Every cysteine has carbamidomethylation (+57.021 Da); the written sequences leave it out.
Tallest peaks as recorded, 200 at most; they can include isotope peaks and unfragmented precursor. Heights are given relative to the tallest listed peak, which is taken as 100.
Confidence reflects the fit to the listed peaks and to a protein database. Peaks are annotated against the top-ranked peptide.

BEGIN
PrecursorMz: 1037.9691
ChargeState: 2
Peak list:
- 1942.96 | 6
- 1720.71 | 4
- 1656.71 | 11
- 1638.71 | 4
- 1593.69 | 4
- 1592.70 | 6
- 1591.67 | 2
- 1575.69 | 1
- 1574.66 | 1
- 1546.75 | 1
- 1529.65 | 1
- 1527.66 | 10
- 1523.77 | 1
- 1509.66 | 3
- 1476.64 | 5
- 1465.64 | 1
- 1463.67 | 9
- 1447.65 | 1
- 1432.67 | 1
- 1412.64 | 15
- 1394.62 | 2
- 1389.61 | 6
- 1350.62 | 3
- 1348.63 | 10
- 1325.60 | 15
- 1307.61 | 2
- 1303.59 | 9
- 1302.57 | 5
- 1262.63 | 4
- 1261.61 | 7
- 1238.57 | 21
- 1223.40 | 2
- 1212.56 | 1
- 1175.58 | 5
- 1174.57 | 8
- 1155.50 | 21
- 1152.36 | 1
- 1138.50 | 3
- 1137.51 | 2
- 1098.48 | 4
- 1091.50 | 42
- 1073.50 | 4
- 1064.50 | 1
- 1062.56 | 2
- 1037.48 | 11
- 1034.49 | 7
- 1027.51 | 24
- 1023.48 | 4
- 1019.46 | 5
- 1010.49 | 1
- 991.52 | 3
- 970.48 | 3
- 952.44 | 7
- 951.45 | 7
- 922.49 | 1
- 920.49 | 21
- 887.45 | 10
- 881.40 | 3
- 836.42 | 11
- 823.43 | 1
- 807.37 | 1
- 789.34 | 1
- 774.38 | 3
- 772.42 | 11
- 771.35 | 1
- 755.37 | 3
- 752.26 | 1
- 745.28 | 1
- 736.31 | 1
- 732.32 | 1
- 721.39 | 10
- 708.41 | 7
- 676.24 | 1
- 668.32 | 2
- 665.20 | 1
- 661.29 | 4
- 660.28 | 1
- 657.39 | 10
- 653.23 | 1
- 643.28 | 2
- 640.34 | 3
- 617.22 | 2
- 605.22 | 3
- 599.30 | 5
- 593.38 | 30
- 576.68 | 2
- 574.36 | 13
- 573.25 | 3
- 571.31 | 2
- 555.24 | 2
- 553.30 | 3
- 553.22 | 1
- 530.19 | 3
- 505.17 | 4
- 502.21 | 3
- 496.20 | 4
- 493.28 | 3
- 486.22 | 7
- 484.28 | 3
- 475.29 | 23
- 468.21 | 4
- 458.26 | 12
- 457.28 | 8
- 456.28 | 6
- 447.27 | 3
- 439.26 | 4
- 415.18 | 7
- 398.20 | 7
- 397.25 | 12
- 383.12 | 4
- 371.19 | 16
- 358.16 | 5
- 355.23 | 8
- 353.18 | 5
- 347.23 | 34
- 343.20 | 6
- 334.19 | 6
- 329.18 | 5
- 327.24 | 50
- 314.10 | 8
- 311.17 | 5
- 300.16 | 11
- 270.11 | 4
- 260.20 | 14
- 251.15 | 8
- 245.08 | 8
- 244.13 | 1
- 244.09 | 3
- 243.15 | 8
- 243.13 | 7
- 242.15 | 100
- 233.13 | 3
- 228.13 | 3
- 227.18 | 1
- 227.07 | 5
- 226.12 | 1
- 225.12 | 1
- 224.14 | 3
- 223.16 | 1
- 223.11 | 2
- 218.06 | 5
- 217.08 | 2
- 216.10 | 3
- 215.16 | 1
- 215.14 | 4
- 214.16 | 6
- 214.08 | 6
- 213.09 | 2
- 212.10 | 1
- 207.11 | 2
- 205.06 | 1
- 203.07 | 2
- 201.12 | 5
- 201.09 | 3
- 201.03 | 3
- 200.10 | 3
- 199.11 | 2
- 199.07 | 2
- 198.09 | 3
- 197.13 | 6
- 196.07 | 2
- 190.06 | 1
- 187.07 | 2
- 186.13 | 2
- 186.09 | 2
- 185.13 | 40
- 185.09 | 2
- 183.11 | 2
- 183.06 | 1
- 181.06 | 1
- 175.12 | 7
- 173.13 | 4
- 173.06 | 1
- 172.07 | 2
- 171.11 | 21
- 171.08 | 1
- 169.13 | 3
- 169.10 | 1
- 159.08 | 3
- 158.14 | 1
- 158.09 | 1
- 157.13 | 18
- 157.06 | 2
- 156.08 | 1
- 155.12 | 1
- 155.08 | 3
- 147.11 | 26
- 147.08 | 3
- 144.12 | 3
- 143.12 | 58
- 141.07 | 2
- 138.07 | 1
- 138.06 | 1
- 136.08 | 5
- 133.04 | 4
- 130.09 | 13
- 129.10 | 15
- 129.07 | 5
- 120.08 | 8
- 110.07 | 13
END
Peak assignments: Imm-F = 120.08, y1-H2O = 129.10, y1-NH3 = 130.09, y1 = 147.11, a2 = 157.13, a2 isotope = 158.14, b2 = 185.13, b2 isotope = 186.13, a3 = 214.16, a3 isotope = 215.16, b3-H2O = 224.14, b3 = 242.15, b3 isotope = 243.15, y2 = 260.20, int. GIE = 300.16, int. QSL-H2O = 311.17, a4 = 327.24, int. QSL = 329.18, y3 = 347.23, b4 = 355.23, int. IED = 358.16, int. AGIE = 371.19, int. GIED = 415.18, a5 = 456.28, y4-H2O = 457.28, y4-NH3 = 458.26, y4 = 475.29, b5 = 484.28, y5 = 574.36, b6 = 599.30, y11-NH3++ = 643.28, y6-CH4SO = 657.39, b7-H2O = 668.32, y6 = 721.39, y7-CH4SO = 772.42, y7 = 836.42, y8-CH4SO = 887.45, y8 = 951.45, y9-CH4SO = 1034.49, y10-CH4SO = 1091.50, y9 = 1098.48, y10 = 1155.50, y11-CH4SO = 1238.57, y11 = 1302.57, y12-CH4SO = 1325.60, y12 = 1389.61, y13-CH4SO = 1412.64, y13 = 1476.64, y14-CH4SO = 1527.66, y14 = 1591.67, y15-CH4SO = 1656.71, y15 = 1720.71
Peptide call: LAGIEDSSFGM[+15.9949]DDM[+15.9949]VQSLK
Certainty: very strong
Calculated mass: 2073.9235 Da; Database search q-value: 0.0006; Residues whose order the peaks leave open: L1-A2

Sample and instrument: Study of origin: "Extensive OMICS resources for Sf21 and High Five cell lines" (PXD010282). Organisms in this study: Spodoptera frugiperda and Trichoplusia ni. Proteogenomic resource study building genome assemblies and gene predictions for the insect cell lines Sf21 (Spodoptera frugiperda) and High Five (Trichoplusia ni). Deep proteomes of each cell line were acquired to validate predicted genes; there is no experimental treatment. Sample conditions: strain: Sf21; material: cells; extract: tryptic peptides, high pH reversed-phase prefractionated; method: MaxQuant Andromeda peak list, HCD FTMS. The proteins had been digested by trypsin. Note that fragments of known charge are reported as if singly charged.